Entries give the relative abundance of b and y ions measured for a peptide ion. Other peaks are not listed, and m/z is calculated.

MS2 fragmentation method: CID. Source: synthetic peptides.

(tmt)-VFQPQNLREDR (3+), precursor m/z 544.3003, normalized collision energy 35
	175.12 : 180 y1+
	290.15 : 300 y2+
	329.24 : 70 b1+
	344.69 : 30 y5++
	401.71 : 40 y6++
	419.19 : 30 y3+
	465.74 : 10 y7++
	476.31 : 120 b2+
	514.27 : 70 y8++
	604.37 : 330 b3+
	606.86 : 110 b8++
	651.83 : 110 y10++
	671.38 : 859 b9++
	701.42 : 100 b4+
	728.89 : 999 b10++
	829.48 : 20 b5+
	943.52 : 20 b6+

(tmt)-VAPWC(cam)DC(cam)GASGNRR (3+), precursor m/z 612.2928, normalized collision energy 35
	295.16 : 20 y5++
	329.24 : 60 b1+
	330.68 : 20 y6++
	359.19 : 20 y7++
	400.28 : 140 b2+
	439.21 : 999 y8++
	445.26 : 10 y3+
	496.72 : 40 y9++
	497.33 : 40 b3+
	576.74 : 250 y10++
	589.32 : 30 y5+
	669.77 : 10 y11++
	683.41 : 100 b4+
	717.38 : 10 y7+
	718.30 : 90 y12++
	753.82 : 130 y13++
	830.88 : 130 b13++
	843.44 : 30 b5+
	877.41 : 20 y8+
	958.47 : 310 b6+

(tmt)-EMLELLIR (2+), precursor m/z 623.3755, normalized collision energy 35
	175.12 : 30 y1+
	288.20 : 30 y2+
	359.21 : 280 b1+
	401.29 : 40 y3+
	490.25 : 190 b2+
	514.37 : 829 y4+
	603.34 : 230 b3+
	643.41 : 100 y5+
	732.38 : 999 b4+
	756.50 : 150 y6+
	845.46 : 759 b5+
	887.54 : 360 y7+
	958.55 : 789 b6+
	1071.63 : 270 b7+

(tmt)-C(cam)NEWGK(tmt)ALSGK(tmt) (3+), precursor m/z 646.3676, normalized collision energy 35
	188.64 : 13 y1++
	376.28 : 130 y1+
	390.20 : 130 b1+
	433.30 : 246 y2+
	504.24 : 117 b2+
	520.33 : 623 y3+
	531.36 : 208 y6++
	559.87 : 519 y7++
	617.33 : 999 b6++
	633.29 : 791 b3+
	652.84 : 818 b7++
	704.45 : 389 y5+
	709.39 : 636 b8++
	717.43 : 182 y9++
	752.90 : 350 b9++
	774.45 : 545 y10++
	781.41 : 104 b10++
	819.37 : 182 b4+
	876.39 : 91 b5+
	1061.71 : 26 y6+
	1118.73 : 26 y7+
	1304.68 : 26 b7+
	1417.77 : 13 b8+